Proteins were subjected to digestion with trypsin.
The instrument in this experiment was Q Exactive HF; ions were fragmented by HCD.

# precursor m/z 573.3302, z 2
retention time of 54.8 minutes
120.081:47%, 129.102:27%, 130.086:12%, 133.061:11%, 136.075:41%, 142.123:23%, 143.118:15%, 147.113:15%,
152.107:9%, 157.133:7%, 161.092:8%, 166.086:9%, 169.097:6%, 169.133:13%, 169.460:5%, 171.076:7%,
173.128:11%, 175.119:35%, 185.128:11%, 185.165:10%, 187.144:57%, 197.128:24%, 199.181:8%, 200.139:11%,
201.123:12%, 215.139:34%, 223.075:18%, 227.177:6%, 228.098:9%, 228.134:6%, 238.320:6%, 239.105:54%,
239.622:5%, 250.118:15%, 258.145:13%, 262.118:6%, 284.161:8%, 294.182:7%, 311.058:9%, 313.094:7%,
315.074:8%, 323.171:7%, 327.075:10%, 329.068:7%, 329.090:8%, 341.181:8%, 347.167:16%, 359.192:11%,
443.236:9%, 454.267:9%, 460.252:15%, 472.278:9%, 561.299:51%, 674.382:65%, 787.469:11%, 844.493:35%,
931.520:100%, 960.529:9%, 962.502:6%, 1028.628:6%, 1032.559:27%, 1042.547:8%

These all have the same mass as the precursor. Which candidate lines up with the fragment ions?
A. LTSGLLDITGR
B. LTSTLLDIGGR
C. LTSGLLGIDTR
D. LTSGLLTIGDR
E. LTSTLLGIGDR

LTSGLLTIGDR (D).

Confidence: 99%
Ions assigned:
175.119  y1
347.167  y3
460.252  y4
561.299  y5
674.382  y6
787.469  y7
844.493  y8
931.520  y9
1032.559  y10
215.139  b2
359.192  b4
472.278  b5
197.128  b2-18
284.161  b3-18
341.181  b4-18
454.267  b5-18
187.144  a2
199.181  internal-LL-28
227.177  internal-LL
258.145  internal-SGL